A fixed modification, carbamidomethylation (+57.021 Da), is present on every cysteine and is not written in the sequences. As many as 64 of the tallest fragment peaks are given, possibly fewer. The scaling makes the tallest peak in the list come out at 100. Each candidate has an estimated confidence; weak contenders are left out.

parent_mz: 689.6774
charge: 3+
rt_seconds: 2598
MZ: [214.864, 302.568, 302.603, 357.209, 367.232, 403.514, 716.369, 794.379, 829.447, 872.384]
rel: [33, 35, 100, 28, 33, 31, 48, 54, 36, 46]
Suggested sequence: KVEMLDIEDSISDSKTEK (60%); alternatively another sequence or form (40%)
Observed mass: 2066.010 Da
Fragment ions:
m/z 794.379: y(7)
m/z 716.369: b(6)
m/z 829.447: b(7)
m/z 357.209: b(3)

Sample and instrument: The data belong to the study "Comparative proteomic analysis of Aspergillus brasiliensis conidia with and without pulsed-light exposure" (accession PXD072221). Sample origin: Aspergillus brasiliensis CBS 101740. Sample conditions: strain: CBS 101740; material: conidia; treatment: untreated control; dose: 0 J/cm2. Protease for the digest: trypsin. The mass spectrometer used for acquisition was Q Exactive HF.